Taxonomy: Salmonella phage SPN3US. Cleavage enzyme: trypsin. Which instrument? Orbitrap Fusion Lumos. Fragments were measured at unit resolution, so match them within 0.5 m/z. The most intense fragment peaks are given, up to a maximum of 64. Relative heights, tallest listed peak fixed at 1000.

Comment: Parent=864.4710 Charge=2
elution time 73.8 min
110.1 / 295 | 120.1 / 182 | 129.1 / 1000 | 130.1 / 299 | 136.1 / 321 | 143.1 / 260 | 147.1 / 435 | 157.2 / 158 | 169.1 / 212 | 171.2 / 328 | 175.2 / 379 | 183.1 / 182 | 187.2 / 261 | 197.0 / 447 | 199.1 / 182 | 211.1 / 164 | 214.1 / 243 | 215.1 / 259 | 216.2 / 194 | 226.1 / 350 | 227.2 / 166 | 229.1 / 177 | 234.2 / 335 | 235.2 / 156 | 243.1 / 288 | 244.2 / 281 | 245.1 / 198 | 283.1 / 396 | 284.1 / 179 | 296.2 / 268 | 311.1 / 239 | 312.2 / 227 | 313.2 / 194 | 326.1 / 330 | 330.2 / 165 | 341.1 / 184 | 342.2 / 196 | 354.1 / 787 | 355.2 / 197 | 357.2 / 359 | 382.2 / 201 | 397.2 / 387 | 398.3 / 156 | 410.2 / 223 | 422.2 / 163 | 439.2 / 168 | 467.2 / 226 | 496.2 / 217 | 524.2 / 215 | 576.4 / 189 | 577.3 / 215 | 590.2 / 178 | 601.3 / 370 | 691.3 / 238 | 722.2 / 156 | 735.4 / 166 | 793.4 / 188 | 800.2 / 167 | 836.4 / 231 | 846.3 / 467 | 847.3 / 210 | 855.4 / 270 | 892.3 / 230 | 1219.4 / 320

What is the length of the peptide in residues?
The peptide is 15 residues long.

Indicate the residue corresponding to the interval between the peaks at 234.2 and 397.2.
Here the gap is 163.0, a match for tyrosine (Y) with its residue mass of 163.1.

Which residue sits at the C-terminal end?
Lysine, K.

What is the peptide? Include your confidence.
1. AVIDEQHVLQVVYSK - 99%

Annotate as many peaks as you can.
147.1: y1, 234.2: y2, 397.2: y3, 496.2: y4, 836.4: y7, 601.3: y10++, 171.2: b2, 793.4: b7, 892.3: b8, 129.1: y1-H2O, 577.3: y5-H2O, 143.1: a2, 855.4: precursor-H2O++, 110.1: Imm-H, 136.1: Imm-Y

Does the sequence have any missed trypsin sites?
Zero.

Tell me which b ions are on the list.
b2, b7 and b8.

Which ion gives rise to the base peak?
Assignment for m/z 129.1: y1-H2O, i.e. the last residue (K), charge 1+ after loss of water.